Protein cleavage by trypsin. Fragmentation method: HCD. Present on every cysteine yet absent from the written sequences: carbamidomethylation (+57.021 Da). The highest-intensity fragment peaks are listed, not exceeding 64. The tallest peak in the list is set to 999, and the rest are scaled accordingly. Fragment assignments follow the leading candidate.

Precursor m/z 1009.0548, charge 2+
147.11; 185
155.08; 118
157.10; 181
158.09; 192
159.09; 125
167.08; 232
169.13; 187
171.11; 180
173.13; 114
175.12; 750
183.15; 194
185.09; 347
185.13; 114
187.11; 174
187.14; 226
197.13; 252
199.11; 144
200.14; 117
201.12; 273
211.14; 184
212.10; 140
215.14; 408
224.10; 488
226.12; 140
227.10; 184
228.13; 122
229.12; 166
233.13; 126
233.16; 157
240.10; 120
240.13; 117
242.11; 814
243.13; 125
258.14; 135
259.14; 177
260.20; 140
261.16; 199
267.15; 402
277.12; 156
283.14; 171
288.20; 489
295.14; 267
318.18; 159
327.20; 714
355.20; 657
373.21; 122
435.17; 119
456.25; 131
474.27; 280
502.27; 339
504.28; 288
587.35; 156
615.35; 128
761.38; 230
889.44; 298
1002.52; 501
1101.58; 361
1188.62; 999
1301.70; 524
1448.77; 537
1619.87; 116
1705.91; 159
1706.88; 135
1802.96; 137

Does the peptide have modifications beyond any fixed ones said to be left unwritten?
No.

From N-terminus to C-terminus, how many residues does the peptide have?
Residue count: 18.

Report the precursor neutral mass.
(m/z − 1.00728) × 2 = 2016.095 Da.

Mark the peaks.
175.12 = y1, 288.20 = y2, 504.28 = y4, 761.38 = y6, 889.44 = y7, 1002.52 = y8, 1101.58 = y9, 1188.62 = y10, 1301.70 = y11, 1448.77 = y12, 1705.91 = y15, 1802.96 = y16, 215.14 = b2, 456.25 = b5, 158.09 = y1-NH3, 197.13 = b2-H2O, 187.14 = a2, 224.10 = int PSG-H2O, 240.13 = int SGL-H2O, 242.11 = int PSG, 258.14 = int SGL, 318.18 = int GLF, 355.20 = int PSGL, 502.27 = int PSGLF, 615.35 = int PSGLFL

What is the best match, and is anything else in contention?
LTPSGLFLSVLQQESEIR, 99%

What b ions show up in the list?
b2 and b5.

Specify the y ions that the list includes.
y1, y2, y4, y6, y7, y8, y9, y10, y11, y12, y15 and y16.

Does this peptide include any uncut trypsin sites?
Count: 0.

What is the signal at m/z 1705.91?
That's y15 at m/z 1705.91, in other words the last 15 residues (SGLFLSVLQQESEIR), charge 1+.